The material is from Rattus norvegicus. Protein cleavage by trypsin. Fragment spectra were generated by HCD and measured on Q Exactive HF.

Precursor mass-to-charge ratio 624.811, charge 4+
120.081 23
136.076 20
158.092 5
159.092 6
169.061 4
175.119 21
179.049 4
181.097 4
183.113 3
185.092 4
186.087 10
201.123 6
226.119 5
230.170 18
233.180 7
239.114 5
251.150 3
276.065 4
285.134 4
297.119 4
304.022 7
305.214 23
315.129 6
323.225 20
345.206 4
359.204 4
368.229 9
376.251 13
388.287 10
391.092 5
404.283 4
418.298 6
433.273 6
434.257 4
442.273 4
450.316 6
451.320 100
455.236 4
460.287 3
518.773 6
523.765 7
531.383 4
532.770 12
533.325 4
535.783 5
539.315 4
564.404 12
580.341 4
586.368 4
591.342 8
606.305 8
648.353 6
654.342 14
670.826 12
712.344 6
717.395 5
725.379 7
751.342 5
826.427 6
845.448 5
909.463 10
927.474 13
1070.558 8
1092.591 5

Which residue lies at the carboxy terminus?
That is lysine (K).

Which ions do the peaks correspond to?
y1	451.320
whole tag	305.214
immonium F	120.081
immonium Y	136.076
b3	654.342
b1	376.251
b6	927.474
b7 2+	532.770
y2	564.404
b9 2+	670.826
b6-H2O	909.463
b8 2+	606.305
b7-H2O 2+	523.765
b4	725.379
b5	826.427
b10-H2O 2+	712.344
int. TH	239.114
int. C[Carbamidomethyl]DD	391.092
int. HF	285.134
b2	539.315
int. C[Carbamidomethyl]D	276.065

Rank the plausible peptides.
{"[TMTpro]-AYDATTHFETTC[Carbamidomethyl]DDIK[TMTpro]": "almost certain"}

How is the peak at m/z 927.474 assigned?
Ion: b6. m/z: 927.474. Corresponds to the first 6 residues (AYDATT), charge 1+.